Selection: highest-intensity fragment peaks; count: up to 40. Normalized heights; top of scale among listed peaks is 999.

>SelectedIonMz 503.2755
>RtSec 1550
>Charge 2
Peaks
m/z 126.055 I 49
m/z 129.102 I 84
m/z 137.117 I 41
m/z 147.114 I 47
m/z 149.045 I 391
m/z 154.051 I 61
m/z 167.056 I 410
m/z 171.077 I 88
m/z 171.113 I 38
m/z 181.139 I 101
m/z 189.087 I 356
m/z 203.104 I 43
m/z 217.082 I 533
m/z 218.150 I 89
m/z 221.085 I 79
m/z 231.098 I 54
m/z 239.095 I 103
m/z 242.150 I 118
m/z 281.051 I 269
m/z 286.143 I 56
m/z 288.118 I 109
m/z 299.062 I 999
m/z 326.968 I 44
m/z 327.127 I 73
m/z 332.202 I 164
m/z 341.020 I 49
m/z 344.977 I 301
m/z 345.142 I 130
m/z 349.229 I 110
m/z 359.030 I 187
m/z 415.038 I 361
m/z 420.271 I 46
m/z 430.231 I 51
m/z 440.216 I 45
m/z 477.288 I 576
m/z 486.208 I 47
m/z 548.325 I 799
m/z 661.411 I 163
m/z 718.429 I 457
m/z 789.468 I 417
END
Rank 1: SEAGLAGAPAR(+6)
Estimated confidence: confident
PTMs: a heavy SILAC label on R11; Matched intensity: 52%; Bond coverage: 8 of 10; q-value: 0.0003
Peak identities:
y1 +R(+6) 181.139
y3 +PA 349.229
y4 +A 420.271
y5 +G 477.288
y6 +A 548.325
y7 +L 661.411
y8 +G 718.429
y9 +A 789.468
b2 +SE 217.082
b3 +A 288.118
b4 +G 345.142
y3-NH3 332.202
b4-H2O 327.127
b5-H2O 440.216
a2 189.087
int. GL 171.113
int. AGL 242.150

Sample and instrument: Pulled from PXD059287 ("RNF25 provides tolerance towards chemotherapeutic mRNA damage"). The material is from Homo sapiens. Experimental condition: strain: HAP1; material: cells; dose: 5 µM; time: 4 hours; extract: diGly (ubiquitin remnant) peptide enrichment. Proteins were digested with trypsin. The peptide ions were fragmented by HCD; the mass spectrometer was Q Exactive Plus.